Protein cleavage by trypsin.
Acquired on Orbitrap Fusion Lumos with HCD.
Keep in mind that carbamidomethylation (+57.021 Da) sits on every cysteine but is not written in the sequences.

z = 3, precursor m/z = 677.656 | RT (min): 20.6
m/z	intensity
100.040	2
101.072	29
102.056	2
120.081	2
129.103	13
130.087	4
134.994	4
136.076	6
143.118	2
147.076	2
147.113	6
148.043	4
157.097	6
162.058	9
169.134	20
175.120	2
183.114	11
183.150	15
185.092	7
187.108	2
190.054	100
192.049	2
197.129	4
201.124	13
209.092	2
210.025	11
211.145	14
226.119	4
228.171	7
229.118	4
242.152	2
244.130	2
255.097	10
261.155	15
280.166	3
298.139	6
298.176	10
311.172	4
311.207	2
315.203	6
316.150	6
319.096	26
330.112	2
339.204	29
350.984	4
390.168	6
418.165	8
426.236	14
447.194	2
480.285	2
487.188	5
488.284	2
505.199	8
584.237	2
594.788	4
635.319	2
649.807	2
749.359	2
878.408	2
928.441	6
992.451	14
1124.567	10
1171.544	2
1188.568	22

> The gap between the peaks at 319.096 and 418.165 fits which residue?
The spacing of 99.069 matches valine (V), whose residue mass is 99.068.

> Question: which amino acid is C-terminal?
Lysine (K)

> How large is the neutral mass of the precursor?
2029.946 Da, the result of (m/z minus 1.00728) times 3.

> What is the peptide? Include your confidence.
(ac)-M(ox)EVSPLQPVNENM(ox)QVNK, very strong

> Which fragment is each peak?
101.072 Q immonium | 102.056 E immonium | 129.103 y1-H2O | 130.087 y1-NH3 | 147.113 y1 | 157.097 int(SP-CO) | 162.058 a1 | 169.134 int(PV-CO) | 183.150 int(PL-CO) | 185.092 int(SP) | 187.108 int(VS) | 190.054 b1 | 197.129 int(PV) | 201.124 int(EV-CO) | 211.145 int(PL) | 226.119 int(QP) | 229.118 int(EV) | 242.152 int(LQ) | 244.130 y2-NH3 | 255.097 b2-CH4SO | 261.155 y2 | 280.166 int(SPL-H2O) | 298.139 int(EVS-H2O) | 298.176 int(SPL) | 311.172 int(PVN) | 316.150 int(EVS) | 319.096 b2 | 339.204 int(PLQ) | 390.168 a3 | 418.165 b3 | 426.236 int(SPLQ) | 487.188 b4-H2O | 488.284 y4 | 505.199 b4 | 584.237 b5-H2O | 594.788 y10++ | 635.319 y5 | 649.807 y11-H2O++ | 749.359 y6 | 878.408 y7 | 992.451 y8 | 1124.567 y10-CH4SO | 1171.544 y10-NH3 | 1188.568 y10

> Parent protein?
DNA topoisomerase 2-alpha (TOP2A, P11388), residues 1 to 17.

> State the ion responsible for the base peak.
The m/z 190.054 peak is b1, meaning the first residue (M), charge 1+.

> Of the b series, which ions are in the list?
b1, b2, b3 and b4.

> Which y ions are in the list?
y1, y2, y4, y5, y6, y7, y8 and y10.